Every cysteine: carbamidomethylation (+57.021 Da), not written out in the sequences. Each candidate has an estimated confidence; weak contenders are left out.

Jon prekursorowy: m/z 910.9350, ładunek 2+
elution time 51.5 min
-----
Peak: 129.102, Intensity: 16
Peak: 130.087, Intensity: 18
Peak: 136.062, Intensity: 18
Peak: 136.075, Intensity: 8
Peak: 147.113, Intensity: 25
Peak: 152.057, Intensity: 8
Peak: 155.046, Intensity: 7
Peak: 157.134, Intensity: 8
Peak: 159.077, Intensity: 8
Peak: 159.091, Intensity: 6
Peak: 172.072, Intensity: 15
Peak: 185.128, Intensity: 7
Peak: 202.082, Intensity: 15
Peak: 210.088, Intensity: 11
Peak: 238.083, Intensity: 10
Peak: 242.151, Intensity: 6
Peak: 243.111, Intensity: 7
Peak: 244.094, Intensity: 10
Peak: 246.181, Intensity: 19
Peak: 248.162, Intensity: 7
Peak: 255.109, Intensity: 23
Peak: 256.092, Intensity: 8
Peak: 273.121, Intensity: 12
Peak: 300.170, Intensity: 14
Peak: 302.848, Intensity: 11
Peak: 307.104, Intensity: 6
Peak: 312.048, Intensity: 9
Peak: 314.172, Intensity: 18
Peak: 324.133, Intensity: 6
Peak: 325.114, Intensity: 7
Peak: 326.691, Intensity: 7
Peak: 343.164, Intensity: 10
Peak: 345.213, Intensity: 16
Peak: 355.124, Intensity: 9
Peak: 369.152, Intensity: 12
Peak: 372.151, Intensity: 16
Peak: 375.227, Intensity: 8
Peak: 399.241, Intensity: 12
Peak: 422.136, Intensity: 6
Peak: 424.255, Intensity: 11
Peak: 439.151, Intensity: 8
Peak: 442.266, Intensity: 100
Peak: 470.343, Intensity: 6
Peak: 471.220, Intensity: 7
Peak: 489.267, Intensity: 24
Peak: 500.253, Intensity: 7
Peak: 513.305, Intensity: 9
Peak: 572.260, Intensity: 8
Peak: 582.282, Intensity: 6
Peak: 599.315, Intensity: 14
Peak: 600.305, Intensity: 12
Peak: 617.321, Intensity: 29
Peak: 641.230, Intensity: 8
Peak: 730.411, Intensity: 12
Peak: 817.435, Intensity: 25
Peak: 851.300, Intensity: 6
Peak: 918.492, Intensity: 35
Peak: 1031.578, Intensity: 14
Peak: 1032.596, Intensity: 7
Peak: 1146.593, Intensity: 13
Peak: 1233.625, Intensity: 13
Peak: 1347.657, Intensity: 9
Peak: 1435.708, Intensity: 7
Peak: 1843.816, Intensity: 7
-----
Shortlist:
1. NGTNSNSDITSIQNEVK | 99%
Chemical formula: C72H121N23O32
Calculated mass: 1819.8548 Da
Precursor error: +0.4 ppm
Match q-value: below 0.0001
Measured neutral mass: 1819.855 Da
Fragment assignments: 129.102: y1-H2O; 130.087: y1-NH3; 147.113: y1; 155.046: b2-NH3; 159.077: int GT; 172.072: b2; 202.082: int NS; 242.151: int IQ; 243.111: int QN; 244.094: int NE; 246.181: y2; 255.109: b3-H2O; 256.092: b3-NH3; 273.121: b3; 343.164: int NEV; 369.152: b4-H2O; 372.151: int QNE; 375.227: y3; 471.220: int QNEV; 489.267: y4; 599.315: y5-H2O; 600.305: y5-NH3; 617.321: y5; 730.411: y6; 817.435: y7; 918.492: y8; 1031.578: y9; 1146.593: y10; 1233.625: y11; 1347.657: y12

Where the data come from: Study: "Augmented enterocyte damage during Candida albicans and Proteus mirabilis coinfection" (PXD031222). Species in the dataset: Candida albicans and Proteus mirabilis HI4320. The sample: strain: HI4320; medium: KBM cell culture medium; treatment: none (unconditioned medium); time: 5 h. Proteins were digested with trypsin. Run on Q Exactive HF.